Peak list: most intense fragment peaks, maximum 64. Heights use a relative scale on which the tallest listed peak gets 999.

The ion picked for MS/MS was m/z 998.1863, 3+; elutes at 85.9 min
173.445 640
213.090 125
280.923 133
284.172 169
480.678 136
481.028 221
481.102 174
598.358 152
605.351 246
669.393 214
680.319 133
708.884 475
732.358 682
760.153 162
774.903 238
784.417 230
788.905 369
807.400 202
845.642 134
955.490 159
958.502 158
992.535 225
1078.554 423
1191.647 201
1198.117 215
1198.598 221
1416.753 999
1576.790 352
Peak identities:
* 284.172 = y2
* 598.358 = b6
* 605.351 = y5
* 669.393 = b7
* 708.884 = y14²⁺
* 732.358 = b15²⁺
* 784.417 = b8
* 788.905 = b16²⁺
* 807.400 = y7
* 955.490 = y29³⁺
* 1078.554 = y10
* 1191.647 = y11
* 1198.117 = y24²⁺
* 1416.753 = y14
* 1576.790 = b16
Sequence: KVADALAS[+27.9949]AAGHLDDLPGALSALSDLHAHK, 0.40; anything else, 0.60
Precursor neutral mass: 2991.537 Da

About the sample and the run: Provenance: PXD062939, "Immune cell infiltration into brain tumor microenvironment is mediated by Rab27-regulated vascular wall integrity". The sample under study is from Mus musculus. The study asks how the small GTPase Rab27 shapes brain vascular integrity and immune cell entry into brain tumors. CD31-positive endothelial cells were sorted from brains of Rab27a/b double heterozygous and double knockout mice, from normal brain and from GL261 glioma tumors, and compared by label-free proteomics. Experimental condition: genotype: Rab27a/b double heterozygous; time: 3 months of age. Proteins were proteolysed with trypsin. Mass spectrometer used: Orbitrap Fusion.